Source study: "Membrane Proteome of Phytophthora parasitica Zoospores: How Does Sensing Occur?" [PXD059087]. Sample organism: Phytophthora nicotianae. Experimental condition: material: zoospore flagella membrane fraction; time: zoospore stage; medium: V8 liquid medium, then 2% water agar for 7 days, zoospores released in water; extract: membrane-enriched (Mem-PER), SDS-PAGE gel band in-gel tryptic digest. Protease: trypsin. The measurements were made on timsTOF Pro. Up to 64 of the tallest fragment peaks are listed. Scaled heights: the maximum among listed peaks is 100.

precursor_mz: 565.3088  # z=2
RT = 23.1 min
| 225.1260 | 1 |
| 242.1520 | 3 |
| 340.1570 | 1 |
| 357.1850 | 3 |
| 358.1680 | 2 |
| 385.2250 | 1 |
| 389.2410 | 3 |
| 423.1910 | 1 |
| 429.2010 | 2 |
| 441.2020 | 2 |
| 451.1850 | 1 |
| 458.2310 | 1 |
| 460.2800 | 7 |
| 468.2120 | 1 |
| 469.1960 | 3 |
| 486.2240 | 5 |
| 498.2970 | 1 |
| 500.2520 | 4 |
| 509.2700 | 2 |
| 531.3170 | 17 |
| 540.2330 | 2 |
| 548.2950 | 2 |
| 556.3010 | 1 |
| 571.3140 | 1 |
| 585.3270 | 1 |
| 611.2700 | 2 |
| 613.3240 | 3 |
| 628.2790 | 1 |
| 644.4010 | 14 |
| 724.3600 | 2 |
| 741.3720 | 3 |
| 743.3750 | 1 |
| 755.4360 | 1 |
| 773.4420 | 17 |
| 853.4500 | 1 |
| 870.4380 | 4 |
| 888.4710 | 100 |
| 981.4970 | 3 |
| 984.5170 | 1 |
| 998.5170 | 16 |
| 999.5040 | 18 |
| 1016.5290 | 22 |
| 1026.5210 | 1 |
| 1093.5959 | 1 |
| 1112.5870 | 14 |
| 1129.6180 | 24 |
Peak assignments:
389.2410 → y_3 +LEK
460.2800 → y_4 +A
531.3170 → y_5 +A
644.4010 → y_6 +I
773.4420 → y_7 +E
888.4710 → y_8 +D
1016.5290 → y_9 +Q
242.1520 → b_2 +LQ
486.2240 → b_4 +DE
741.3720 → b_7 +IAA
755.4360 → y_7-H2O
998.5170 → y_9-H2O
999.5040 → y_9-NH3
500.2520 → y_9-NH3++
225.1260 → b_2-NH3
340.1570 → b_3-NH3
468.2120 → b_4-H2O
469.1960 → b_4-NH3
724.3600 → b_7-NH3
556.3010 → parent-H2O++
1129.6180 → parent
429.2010 → internal DEIA
Candidates, best first:
1) LQDEIAALEK | 0.99
Modifications: none
Elemental formula: C49H84N12O18
Monoisotopic mass: 1128.6027 Da
Intensity explained: 83%
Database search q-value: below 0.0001
Precursor neutral mass: 1128.603 Da
Stretches of unproven order: L8-K10